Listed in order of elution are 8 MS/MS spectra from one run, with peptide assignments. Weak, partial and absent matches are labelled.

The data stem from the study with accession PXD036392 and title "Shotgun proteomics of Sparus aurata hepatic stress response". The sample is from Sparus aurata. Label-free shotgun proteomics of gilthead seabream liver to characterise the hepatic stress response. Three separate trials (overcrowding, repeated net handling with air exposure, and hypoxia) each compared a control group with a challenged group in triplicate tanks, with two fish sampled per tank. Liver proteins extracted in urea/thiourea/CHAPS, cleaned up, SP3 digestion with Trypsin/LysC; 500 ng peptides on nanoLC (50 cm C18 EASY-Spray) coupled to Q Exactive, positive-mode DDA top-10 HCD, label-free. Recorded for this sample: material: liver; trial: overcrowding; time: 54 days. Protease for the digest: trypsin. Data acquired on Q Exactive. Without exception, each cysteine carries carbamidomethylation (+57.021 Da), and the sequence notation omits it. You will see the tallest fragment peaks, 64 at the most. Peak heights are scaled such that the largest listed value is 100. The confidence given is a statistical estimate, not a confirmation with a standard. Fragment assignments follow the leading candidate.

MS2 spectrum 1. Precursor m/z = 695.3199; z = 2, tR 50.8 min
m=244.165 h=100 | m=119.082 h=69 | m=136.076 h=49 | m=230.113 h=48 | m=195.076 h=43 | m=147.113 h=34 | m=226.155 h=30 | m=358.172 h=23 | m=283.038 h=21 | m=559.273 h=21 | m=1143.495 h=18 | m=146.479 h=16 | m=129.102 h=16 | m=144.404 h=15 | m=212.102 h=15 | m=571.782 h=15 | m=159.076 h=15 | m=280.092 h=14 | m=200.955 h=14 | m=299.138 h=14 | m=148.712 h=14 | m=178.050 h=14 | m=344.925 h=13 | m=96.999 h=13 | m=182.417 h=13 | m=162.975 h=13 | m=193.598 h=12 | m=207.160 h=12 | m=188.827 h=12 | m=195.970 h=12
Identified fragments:
147.113 → y1 +K
244.165 → y2 +P
559.273 → y5 +EAD
230.113 → b2 +TQ
358.172 → b3 +Q
129.102 → y1-18
226.155 → y2-18
1143.495 → y9-17
212.102 → b2-18
136.076 → imm. Y
Best hit: TQQFYYEADPK
Assignment confidence: confident, 99%
Also possible: nothing close
PTMs: none | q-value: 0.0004 | From protein: Alpha-1,4 glucan phosphorylase (PYGL, A0A671WE08) | Protein positions: 71-81 | Precursor neutral mass: 1388.625 Da | Residues whose order the peaks leave open: T1-Q2, F4-Y6, E7-D9

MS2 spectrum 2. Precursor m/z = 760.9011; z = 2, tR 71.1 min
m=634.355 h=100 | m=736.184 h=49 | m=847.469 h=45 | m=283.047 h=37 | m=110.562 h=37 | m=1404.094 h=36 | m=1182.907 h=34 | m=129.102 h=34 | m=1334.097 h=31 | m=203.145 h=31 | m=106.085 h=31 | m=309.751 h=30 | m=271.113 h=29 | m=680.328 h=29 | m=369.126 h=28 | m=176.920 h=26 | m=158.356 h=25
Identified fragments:
634.355 → y5
847.469 → y7 +NV
129.102 → y1-18
Best hit: VTEGTSVNVPYLNK
Assignment confidence: tentative, 55%
Also possible: VTEGTSVNVPYINK (doubtful, 5%); other (tentative, 40%)
Leucine and isoleucine cannot be told apart here.
Precursor neutral mass: 1519.788 Da

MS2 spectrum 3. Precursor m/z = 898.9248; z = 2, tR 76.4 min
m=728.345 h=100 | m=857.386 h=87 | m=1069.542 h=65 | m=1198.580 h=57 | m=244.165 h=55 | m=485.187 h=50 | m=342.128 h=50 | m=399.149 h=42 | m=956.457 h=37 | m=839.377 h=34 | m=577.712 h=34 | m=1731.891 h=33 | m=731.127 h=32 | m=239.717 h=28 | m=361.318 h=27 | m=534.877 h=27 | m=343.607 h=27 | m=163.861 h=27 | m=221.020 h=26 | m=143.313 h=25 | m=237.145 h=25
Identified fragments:
244.165 → y2 +PK
728.345 → y6
857.386 → y7 +E
956.457 → y8 +V
1069.542 → y9 +L
1198.580 → y10 +E
399.149 → b4
839.377 → y7-18
342.128 → internal-PED
485.187 → internal-EPEE
Best hit: GPEDTVELVEPEEEPK
Assignment confidence: fairly confident, 90%
Also possible: nothing close
PTMs: none | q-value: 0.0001 | From protein: Alpha-adducin (ADD1, A0A671VW47) | Protein positions: 619-634 | Precursor neutral mass: 1795.835 Da | Residues whose order the peaks leave open: G1-D4, T5-V6, P11-E14, P15-K16

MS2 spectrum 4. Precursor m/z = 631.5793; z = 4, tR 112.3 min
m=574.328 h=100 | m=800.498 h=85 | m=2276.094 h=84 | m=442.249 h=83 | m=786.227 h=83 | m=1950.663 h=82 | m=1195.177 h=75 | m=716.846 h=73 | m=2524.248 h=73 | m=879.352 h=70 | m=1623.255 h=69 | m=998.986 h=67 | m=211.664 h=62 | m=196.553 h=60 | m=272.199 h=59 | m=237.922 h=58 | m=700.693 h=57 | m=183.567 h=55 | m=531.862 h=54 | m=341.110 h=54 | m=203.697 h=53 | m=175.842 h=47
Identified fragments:
574.328 → y5
800.498 → y7 +LI
716.846 → b12^2
Best hit: FIHLLHSEDPDQQYLILNTAR
Assignment confidence: tentative, 60%
Also possible: other (tentative, 40%)
Precursor neutral mass: 2522.288 Da

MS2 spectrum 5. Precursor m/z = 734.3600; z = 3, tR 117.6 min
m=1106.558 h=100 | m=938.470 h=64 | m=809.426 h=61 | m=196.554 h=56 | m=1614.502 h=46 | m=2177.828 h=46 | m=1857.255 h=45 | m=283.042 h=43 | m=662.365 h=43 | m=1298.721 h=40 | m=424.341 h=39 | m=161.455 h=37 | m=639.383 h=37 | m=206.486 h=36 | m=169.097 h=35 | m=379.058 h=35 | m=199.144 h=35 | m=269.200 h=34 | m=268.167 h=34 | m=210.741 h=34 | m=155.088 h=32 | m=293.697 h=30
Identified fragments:
662.365 → y5
809.426 → y6 +F
938.470 → y7 +E
1106.558 → y9 +PA
268.167 → internal-PGL
Best hit: AGGPGLEGAQAGEPAEFSIWTR
Assignment confidence: tentative, 60%
Also possible: other (tentative, 40%)
Precursor neutral mass: 2200.058 Da

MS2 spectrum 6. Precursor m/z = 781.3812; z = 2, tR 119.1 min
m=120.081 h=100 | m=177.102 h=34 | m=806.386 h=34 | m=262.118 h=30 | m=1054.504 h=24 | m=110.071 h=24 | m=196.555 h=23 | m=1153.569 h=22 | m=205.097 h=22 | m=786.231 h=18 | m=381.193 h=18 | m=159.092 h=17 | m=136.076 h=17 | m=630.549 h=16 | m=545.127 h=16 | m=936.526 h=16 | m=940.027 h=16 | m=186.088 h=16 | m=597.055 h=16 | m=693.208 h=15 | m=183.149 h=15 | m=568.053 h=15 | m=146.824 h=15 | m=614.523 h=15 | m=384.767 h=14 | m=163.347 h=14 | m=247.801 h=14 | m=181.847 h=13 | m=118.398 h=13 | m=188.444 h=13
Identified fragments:
806.386 → y8
1054.504 → y10 +TF
1153.569 → y11 +V
205.097 → b2 +GF
262.118 → b3 +G
177.102 → a2
120.081 → imm. F
Best hit: GFGFVTFTDAASVDK
Assignment confidence: fairly confident, 90%
Also possible: nothing close
PTMs: none | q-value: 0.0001 | From protein: RNA-binding protein Musashi homolog 2 (MSI2, A0A671VJM9) | Protein positions: 59-73 | Precursor neutral mass: 1560.748 Da | Residues whose order the peaks leave open: G1-F2, T6-F7, T8-K15

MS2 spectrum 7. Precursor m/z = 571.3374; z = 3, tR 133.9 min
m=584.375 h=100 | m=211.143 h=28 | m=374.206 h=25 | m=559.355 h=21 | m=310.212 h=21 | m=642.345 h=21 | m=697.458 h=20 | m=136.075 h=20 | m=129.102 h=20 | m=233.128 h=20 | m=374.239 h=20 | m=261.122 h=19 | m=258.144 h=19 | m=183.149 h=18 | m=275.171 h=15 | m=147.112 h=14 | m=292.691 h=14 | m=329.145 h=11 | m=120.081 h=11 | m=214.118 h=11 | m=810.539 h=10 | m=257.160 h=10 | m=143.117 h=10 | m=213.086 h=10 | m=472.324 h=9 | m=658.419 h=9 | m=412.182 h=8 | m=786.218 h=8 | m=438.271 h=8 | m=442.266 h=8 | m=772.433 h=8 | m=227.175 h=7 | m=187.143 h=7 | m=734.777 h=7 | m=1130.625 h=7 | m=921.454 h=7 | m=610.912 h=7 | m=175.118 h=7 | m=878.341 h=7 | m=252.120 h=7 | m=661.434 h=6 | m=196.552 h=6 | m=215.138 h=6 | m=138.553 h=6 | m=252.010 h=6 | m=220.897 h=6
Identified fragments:
147.112 → y1 +K
275.171 → y2 +Q
374.239 → y3 +V
584.375 → y5 +PL
292.691 → y5^2
697.458 → y6 +I
810.539 → y7 +L
215.138 → b2 +IT
642.345 → b7
129.102 → y1-18
257.160 → y2-18
258.144 → y2-17
187.143 → a2
183.149 → internal-IP-28
211.143 → internal-IP
214.118 → internal-VGG
227.175 → internal-LI
233.128 → internal-PY-28
261.122 → internal-PY
310.212 → internal-PLV
329.145 → internal-DVGG
374.206 → internal-PYL
438.271 → internal-PLVQ
136.075 → imm. Y
Best hit: ITDVGGVPYLIPLVQK
Assignment confidence: confident, 99%
Also possible: nothing close
PTMs: none | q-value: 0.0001 | From protein: Chromosome 11 open reading frame 54 (C11orf54, A0A671U1P1) | Protein positions: 63-78 | Precursor neutral mass: 1710.990 Da | Residues whose order the peaks leave open: I1-T2, D3-V7, P8-Y9, P12-L13

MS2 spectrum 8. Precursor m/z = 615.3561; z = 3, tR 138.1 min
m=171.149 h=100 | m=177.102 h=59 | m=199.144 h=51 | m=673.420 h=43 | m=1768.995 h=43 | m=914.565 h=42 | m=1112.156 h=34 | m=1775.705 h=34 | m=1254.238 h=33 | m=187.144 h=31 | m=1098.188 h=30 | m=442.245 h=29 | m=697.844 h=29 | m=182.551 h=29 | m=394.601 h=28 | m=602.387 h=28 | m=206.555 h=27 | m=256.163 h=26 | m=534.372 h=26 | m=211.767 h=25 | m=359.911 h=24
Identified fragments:
602.387 → y5
673.420 → y6 +A
914.565 → y8 +QI
199.144 → b2 +VV
256.163 → b3 +G
171.149 → a2
Best hit: VVGFIDEGIQIALDVKK
Assignment confidence: fairly confident, 90%
Also possible: nothing close
PTMs: none | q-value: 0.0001 | From protein: Serine hydroxymethyltransferase (SHMT2, A0A671VP96) | Protein positions: 490-506 | Precursor neutral mass: 1843.046 Da | Residues whose order the peaks leave open: F4-I9, Q10-I11, L13-K17